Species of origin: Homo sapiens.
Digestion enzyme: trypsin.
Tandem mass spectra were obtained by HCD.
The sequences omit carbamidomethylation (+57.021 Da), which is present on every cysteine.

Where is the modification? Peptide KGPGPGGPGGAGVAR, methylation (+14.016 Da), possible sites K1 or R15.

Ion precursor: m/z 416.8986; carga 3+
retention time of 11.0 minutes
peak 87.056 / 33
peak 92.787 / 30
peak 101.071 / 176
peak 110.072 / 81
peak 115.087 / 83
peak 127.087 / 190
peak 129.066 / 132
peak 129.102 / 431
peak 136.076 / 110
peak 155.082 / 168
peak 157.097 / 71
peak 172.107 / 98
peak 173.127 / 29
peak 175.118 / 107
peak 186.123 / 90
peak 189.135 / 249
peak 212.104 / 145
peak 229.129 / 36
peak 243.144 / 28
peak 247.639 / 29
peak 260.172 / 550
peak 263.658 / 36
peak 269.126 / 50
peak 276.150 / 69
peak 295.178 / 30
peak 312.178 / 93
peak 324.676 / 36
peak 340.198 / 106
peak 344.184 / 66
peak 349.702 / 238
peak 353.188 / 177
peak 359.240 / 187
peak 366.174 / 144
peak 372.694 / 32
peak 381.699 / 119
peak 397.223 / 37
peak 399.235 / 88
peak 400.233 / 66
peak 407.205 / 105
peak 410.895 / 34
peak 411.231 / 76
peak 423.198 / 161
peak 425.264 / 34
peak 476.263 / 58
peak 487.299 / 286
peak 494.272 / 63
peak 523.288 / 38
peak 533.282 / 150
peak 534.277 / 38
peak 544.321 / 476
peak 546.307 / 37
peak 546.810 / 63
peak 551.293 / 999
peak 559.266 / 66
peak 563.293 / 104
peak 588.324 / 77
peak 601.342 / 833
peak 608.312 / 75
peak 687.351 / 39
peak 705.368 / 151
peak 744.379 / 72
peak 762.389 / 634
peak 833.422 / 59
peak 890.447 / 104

The site turns out to be R15: KGPGPGGPGGAGVAR[+14.0157]. R15 accounts for b7 at 551.293, y7 at 601.342 and b10 at 762.389, which K1 cannot do.

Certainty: very strong, 99%
Matched peaks: 101.071 -> int. GA-28; 127.087 -> int. GP-28; 129.066 -> int. GA; 129.102 -> int. GV-28; 155.082 -> int. GP; 157.097 -> int. GV; 172.107 -> y1-17; 186.123 -> b2; 189.135 -> y1; 212.104 -> int. GPG; 243.144 -> y2-17; 247.639 -> b6^2+; 260.172 -> y2; 269.126 -> int. GPGG; 276.150 -> b7^2+; 324.676 -> b8^2+; 340.198 -> b4; 344.184 -> b9-18^2+; 349.702 -> y8^2+; 353.188 -> b9^2+; 359.240 -> y3; 366.174 -> int. PGPGG; 372.694 -> b10-18^2+; 381.699 -> b10^2+; 399.235 -> y4-17; 410.895 -> precursor-18^3+; 423.198 -> int. PGGPGG; 476.263 -> b6-18; 487.299 -> y5; 494.272 -> b6; 533.282 -> b7-18; 544.321 -> y6; 551.293 -> b7; 601.342 -> y7; 687.351 -> b9-18; 705.368 -> b9; 744.379 -> b10-18; 762.389 -> b10; 833.422 -> b11; 890.447 -> b12